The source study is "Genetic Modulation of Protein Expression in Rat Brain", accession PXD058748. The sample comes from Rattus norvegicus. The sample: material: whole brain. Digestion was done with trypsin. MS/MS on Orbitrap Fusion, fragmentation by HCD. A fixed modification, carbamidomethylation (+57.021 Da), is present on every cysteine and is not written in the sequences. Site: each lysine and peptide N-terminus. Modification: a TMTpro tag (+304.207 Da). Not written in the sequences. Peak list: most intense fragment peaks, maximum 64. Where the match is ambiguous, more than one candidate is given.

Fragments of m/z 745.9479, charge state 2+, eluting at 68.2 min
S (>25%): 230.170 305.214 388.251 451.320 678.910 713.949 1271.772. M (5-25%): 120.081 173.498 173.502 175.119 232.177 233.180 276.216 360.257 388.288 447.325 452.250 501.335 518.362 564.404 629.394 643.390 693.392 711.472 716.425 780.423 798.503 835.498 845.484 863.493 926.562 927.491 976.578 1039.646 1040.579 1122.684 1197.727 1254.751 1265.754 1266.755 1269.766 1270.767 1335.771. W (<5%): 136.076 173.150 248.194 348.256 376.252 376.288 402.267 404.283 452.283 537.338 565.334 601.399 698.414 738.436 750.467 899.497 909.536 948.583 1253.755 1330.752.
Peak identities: y1 +K (451.320); y2 +I (564.404); y3 +F (711.472); y4 +S (798.503); y5 +Q (926.562); y6 +L (1039.646); b1 +M(+15.99) (452.250); b2 +L (565.334); b3 +Q (693.392); b4 +S (780.423); b5 +F (927.491); b6 +I (1040.579); y5-NH3 (909.536); b2-CH4SO (501.335); b3-CH4SO (629.394); b4-CH4SO (716.425); b5-CH4SO (863.493); b6-CH4SO (976.578); a2 (537.338); a5 (899.497); parent-CH4SO^2 (713.949); immonium F (120.081); whole tag (305.214)
Match: M(+15.99)LQSFIK [99%]
Modified residues: oxidation on M1 | Elemental formula: C56[13C]14H117N11[15N]4O17S | Share of listed intensity explained: 54% | Backbone bonds with an ion: 6 of 6 | Neutral mass: 1489.881 Da | Order taken from the database: none